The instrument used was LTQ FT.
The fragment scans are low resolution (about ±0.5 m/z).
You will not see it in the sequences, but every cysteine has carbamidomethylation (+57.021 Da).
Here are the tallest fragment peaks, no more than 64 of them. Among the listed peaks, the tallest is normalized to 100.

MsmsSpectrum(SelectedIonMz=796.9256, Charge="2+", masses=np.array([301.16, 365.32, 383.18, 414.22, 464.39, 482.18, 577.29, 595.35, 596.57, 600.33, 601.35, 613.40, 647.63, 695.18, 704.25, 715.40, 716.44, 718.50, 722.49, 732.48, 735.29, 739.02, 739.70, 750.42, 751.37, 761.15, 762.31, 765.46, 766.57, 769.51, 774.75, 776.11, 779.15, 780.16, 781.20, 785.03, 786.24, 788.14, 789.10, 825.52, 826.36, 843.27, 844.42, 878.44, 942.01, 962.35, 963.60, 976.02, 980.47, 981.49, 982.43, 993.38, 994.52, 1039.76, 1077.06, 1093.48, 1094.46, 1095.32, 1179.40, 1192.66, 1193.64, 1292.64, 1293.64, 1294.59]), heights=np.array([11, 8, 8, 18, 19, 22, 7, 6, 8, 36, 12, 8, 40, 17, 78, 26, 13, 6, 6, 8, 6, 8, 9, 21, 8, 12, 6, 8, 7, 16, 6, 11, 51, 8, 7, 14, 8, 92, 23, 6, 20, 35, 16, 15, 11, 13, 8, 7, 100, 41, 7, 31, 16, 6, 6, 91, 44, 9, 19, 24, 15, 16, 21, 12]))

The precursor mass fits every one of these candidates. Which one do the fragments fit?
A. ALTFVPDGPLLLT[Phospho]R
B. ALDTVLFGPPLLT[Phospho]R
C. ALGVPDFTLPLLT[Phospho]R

Answer: B
Counting the matched b and y ions gives 2 for A, 9 for B and 1 for C.

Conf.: high
Assignments: 980.47 y8; 1093.48 y9; 1192.66 y10; 1293.64 y11; 647.63 y11^2; 613.40 b6; 735.29 y7-H3PO4; 962.35 y8-H2O; 383.18 b4-H2O; 482.18 b5-H2O; 595.35 b6-H2O; 993.38 b10-H2O; 788.14 prec-H2O^2; 981.49 y8+i; 994.52 b10-H2O+i; 1094.46 y9+i; 1193.64 y10+i; 1294.59 y11+i